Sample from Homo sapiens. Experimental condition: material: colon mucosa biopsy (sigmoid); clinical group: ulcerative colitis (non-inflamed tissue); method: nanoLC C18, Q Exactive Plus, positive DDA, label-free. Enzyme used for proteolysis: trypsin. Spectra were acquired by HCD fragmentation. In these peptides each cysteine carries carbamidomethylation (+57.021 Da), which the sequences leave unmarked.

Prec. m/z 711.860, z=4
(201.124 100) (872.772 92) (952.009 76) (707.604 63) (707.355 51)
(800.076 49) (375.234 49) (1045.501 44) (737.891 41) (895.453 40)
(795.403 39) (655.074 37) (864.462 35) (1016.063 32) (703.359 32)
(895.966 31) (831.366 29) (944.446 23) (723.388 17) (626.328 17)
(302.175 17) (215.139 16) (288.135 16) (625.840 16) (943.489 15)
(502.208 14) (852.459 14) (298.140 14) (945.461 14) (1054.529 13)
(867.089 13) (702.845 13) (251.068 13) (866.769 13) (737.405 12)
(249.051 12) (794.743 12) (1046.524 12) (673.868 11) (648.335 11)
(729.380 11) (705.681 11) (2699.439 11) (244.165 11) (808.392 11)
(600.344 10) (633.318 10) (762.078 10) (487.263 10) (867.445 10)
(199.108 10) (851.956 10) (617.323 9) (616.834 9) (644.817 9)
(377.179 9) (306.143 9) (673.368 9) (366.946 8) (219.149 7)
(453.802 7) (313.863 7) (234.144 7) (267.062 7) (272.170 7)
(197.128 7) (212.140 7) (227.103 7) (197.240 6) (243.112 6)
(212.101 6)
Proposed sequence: EVSMDDHKLSLDELHRKYGTDLSR (confidence 99%)
Formula: C120H194N36O42S
Matched intensity: 54%
Backbone bonds with an ion: 13 of 23
Order not fixed by the main ion series: E1-V2, S3-M4, H15-Y18, G19-D21, L22-R24
Assigned peaks:
mz,ion
375.234,y3
648.335,y6
616.834,y10++
673.368,y11++
737.891,y12++
795.403,y13++
851.956,y14++
895.453,y15++
952.009,y16++
1016.063,y17++
723.388,y18+++
800.076,y20+++
872.772,y22+++
729.380,y12-NH3++
943.489,y16-NH3++
298.140,b3-H2O
944.446,b16-H2O++
201.124,a2
707.355,p-H2O++++
707.604,p-NH3++++
673.868,y11++ M+1
852.459,y14++ M+1